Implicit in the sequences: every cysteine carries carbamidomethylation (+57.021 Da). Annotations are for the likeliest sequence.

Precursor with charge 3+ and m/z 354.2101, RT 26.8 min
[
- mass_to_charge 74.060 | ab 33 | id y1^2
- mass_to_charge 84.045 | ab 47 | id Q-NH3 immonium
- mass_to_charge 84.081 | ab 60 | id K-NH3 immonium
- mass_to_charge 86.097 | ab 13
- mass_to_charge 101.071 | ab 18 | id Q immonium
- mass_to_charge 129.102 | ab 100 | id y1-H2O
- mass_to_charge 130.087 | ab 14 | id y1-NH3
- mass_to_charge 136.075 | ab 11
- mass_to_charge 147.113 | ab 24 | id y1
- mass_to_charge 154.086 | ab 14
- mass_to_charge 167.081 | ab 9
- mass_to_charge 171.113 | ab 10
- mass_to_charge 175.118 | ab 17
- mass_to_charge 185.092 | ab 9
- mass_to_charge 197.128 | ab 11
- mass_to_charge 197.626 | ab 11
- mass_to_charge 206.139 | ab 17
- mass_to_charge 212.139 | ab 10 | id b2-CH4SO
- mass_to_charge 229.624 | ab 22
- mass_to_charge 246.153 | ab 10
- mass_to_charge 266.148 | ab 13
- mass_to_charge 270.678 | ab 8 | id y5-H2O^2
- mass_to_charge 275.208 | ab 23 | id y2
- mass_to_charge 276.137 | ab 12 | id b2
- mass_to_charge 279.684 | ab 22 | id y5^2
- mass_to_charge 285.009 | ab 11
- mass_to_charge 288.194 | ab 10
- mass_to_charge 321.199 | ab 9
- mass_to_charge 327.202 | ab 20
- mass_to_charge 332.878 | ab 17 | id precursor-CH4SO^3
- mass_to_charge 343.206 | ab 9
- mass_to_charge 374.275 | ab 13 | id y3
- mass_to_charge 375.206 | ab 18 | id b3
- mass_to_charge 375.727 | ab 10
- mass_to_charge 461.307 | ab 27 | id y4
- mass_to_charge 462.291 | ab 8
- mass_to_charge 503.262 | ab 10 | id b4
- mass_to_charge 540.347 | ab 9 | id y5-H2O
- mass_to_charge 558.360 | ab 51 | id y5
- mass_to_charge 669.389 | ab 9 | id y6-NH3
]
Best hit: M(ox)KVQPSVKK
Match confidence: 99%
Molecular formula: C46H85N13O13S | Calculated monoisotopic mass: 1059.6111 Da | Protein: Large ribosomal subunit protein bL36 (rpmJ, A0A9R0U667) | Position in protein: 1-9 | Taxon: Amycolatopsis mediterranei | Measured neutral mass: 1059.608 Da

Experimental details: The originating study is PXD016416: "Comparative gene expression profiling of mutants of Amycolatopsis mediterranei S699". Taxonomy: Amycolatopsis mediterranei S699. The sample: material: cells. Cleavage enzyme: trypsin. Data acquired on Q Exactive.